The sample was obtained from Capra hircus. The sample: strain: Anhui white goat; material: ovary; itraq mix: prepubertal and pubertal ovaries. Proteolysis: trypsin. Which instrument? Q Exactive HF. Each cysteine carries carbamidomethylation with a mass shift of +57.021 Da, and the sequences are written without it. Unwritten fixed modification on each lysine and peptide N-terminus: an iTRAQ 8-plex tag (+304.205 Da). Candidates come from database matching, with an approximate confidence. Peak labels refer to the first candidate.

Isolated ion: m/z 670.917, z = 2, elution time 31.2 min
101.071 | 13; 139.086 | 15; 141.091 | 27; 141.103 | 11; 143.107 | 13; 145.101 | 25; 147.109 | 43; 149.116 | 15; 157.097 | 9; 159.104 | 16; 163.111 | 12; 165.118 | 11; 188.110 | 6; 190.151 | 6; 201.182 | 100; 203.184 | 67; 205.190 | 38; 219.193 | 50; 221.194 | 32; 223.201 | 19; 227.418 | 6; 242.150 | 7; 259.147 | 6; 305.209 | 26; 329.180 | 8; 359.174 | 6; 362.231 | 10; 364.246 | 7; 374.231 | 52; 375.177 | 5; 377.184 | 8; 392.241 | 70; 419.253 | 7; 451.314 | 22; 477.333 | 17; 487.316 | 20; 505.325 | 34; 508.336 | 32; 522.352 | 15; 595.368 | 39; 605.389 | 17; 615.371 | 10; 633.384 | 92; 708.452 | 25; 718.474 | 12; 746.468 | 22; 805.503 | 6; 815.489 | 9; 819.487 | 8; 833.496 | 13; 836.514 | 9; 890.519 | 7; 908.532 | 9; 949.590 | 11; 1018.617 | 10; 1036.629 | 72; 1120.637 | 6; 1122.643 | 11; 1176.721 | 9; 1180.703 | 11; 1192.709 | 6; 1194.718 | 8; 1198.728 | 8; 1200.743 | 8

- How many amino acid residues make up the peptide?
  7 residues in total.

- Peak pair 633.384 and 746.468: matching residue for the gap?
  Between the peaks lies a gap of 113.084, matching leucine or isoleucine (L/I), for which the residue mass is 113.084.

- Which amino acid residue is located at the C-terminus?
  Lysine, written K.

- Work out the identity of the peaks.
  imm(Q) = 101.071, cleaved tag = 305.209, QLS internal = 329.180, a(1) = 364.246, b(1) = 392.241, y(1) = 451.314, a(2) = 477.333, b(2)-18 = 487.316, b(2) = 505.325, y(2) = 508.336, y(3) = 595.368, a(3) = 605.389, b(3)-18 = 615.371, b(3) = 633.384, y(4) = 708.452, a(4) = 718.474, b(4) = 746.468, a(5) = 805.503, b(5)-18 = 815.489, y(5)-17 = 819.487, b(5) = 833.496, y(5) = 836.514, b(6) = 890.519, y(6) = 949.590

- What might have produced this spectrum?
  1. SLQLSGK	0.99

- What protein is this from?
  Uncharacterized protein (LOC102178324, A0A452F2L3), residues 533 to 539 (shared; other genes: 10).

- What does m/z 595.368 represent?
  You are looking at y(3) at m/z 595.368, which corresponds to the last 3 residues (SGK), charge 1+.

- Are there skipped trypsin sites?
  No missed sites.

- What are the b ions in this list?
  b1, b2, b3, b4, b5 and b6.